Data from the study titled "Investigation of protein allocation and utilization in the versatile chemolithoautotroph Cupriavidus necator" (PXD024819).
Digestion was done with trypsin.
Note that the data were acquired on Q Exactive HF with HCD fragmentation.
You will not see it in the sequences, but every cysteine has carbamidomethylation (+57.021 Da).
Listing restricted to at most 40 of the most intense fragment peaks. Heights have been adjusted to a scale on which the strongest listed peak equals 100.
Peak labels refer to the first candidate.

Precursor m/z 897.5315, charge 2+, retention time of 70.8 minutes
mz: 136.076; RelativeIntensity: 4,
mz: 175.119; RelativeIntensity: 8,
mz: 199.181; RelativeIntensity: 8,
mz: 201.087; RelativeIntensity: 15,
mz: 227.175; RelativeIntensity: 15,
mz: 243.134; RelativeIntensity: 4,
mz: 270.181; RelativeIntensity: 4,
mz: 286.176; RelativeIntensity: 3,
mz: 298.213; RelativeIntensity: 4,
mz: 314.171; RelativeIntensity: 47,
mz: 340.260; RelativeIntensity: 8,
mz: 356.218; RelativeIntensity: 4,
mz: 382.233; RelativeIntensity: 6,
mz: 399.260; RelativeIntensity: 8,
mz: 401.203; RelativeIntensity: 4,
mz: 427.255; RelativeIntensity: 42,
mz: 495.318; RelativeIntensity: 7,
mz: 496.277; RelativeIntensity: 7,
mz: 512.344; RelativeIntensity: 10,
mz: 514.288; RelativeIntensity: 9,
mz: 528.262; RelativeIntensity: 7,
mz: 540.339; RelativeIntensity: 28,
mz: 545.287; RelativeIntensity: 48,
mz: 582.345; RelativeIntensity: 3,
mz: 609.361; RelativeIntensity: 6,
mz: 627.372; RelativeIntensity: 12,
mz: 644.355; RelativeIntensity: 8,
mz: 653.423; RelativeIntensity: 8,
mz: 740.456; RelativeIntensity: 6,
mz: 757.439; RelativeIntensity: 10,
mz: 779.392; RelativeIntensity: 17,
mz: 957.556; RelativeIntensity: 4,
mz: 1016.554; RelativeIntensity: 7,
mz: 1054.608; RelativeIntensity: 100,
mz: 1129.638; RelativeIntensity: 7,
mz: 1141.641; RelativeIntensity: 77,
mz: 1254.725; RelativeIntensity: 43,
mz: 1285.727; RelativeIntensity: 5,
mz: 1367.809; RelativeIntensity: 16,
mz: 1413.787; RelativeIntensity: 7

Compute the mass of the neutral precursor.
Neutral mass = 2 × (m/z − 1.00728) = 1793.048 Da.

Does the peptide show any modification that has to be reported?
No reportable modification.

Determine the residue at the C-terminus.
R (arginine).

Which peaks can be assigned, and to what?
m/z 175.12: y1 +R
m/z 545.29: y4 +PCL
m/z 644.36: y5 +V
m/z 757.44: y6 +L
m/z 957.56: y8 +SI
m/z 1054.61: y9 +P
m/z 1141.64: y10 +S
m/z 1254.73: y11 +L
m/z 1367.81: y12 +L
m/z 201.09: b2 +AE
m/z 314.17: b3 +I
m/z 427.26: b4 +L
m/z 540.34: b5 +L
m/z 653.42: b6 +L
m/z 740.46: b7 +S
m/z 528.26: y4-NH3
m/z 286.18: a3
m/z 399.26: a4
m/z 512.34: a5
m/z 199.18: internal-IL-CO
m/z 227.18: internal-IL
m/z 243.13: internal-EI
m/z 340.26: internal-ILL
m/z 356.22: internal-EIL

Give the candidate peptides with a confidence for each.
AEILLLSPSILVPCLR [99%]
Likely also present: LGVIGAGVIGLELGSVWR [z=2] - b3 270.18, y9 1016.55, y10 1129.64, y12 1285.73, y14 1413.79